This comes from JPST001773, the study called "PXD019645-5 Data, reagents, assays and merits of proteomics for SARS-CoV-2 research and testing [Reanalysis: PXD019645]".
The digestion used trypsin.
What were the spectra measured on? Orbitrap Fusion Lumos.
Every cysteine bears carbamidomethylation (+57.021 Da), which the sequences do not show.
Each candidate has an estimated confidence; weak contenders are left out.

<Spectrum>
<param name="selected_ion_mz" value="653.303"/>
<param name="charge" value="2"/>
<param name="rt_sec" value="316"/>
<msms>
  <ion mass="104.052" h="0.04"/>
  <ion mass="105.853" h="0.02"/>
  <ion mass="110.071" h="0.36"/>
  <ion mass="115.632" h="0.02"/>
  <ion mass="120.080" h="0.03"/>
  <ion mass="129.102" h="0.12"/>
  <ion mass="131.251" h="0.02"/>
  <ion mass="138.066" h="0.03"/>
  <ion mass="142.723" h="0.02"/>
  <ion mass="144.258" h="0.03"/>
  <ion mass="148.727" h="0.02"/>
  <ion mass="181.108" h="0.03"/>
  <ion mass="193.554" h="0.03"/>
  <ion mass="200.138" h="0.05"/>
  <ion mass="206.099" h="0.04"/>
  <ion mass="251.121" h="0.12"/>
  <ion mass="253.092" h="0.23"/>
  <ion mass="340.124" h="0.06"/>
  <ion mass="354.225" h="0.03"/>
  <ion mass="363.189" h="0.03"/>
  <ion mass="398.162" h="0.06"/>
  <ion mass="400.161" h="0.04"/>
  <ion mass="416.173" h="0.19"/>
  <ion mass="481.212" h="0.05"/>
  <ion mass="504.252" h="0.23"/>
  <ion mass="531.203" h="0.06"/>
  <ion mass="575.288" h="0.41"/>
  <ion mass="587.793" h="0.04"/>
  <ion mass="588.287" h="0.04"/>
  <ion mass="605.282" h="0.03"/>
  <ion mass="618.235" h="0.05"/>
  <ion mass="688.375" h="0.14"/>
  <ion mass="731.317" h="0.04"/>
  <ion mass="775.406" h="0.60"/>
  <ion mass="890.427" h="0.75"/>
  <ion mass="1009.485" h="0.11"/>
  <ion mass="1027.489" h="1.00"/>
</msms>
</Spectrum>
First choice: MFHDSLAGGTGGR
Reliability: very strong, 99%
Chemical formula: C54H84N18O18S
Calculated monoisotopic mass: 1304.5932 Da
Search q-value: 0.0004
Residues whose order the peaks leave open: G8-R13
Ions assigned: [(104.05, "imm. M"), (110.07, "imm. H"), (120.08, "imm. F"), (251.12, "a2"), (253.09, "int(HD)"), (340.12, "int(HDS)"), (398.16, "b3-H2O"), (400.16, "int(FHD)"), (416.17, "b3"), (504.25, "y6"), (531.20, "b4"), (575.29, "y7"), (587.79, "y12++"), (618.24, "b5"), (688.38, "y8"), (731.32, "b6"), (775.41, "y9"), (890.43, "y10"), (1009.49, "y11-H2O"), (1027.49, "y11")]